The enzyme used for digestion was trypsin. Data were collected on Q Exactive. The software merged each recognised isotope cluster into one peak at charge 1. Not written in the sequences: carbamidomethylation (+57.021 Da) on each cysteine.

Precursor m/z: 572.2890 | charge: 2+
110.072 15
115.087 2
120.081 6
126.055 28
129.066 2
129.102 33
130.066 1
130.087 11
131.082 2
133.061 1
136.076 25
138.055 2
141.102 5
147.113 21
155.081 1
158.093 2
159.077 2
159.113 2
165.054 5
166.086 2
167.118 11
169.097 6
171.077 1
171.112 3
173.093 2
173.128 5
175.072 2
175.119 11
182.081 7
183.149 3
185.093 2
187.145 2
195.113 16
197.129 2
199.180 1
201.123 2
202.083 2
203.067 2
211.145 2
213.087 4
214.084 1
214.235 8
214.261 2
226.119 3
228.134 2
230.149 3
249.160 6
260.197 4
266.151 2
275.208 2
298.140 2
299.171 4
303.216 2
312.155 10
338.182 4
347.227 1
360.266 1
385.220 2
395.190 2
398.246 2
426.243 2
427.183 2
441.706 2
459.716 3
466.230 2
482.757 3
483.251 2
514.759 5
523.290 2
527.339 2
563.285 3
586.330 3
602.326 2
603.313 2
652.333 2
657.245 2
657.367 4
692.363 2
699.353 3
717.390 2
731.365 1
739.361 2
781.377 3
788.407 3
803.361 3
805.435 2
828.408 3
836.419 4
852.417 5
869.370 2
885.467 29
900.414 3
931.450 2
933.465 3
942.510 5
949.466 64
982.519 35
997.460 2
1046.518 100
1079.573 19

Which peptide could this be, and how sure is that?
* PPPAEEM[Oxidation]TKK [almost certain, 99%]

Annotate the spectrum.
129.102 y1-H2O
130.087 y1-NH3
147.113 y1
167.118 a2
195.113 b2
266.151 PPA internal
275.208 y2
298.140 PAE internal
395.190 PPAE internal
427.183 PAEE internal
466.230 y8-H2O^2
514.759 y9-H2O^2
523.290 y4
563.285 precursor-H2O^2
652.333 y5
781.377 y6
852.417 y7
869.370 b8
885.467 y8-CH4SO
931.450 y8-H2O
933.465 b9-CH4SO
949.466 y8
982.519 y9-CH4SO
997.460 b9
1046.518 y9

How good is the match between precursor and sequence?
The calculated m/z equals 572.2894; accordingly, the error equals -0.6 ppm.

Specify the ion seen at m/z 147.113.
That peak, m/z 147.113, is y1: the last residue (K), charge 1+.

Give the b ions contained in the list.
b2, b8 and b9.

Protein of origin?
Ig gamma-2A chain C region secreted form (P01864), residues 240 to 249; the same sequence is also encoded elsewhere (other genes: 4).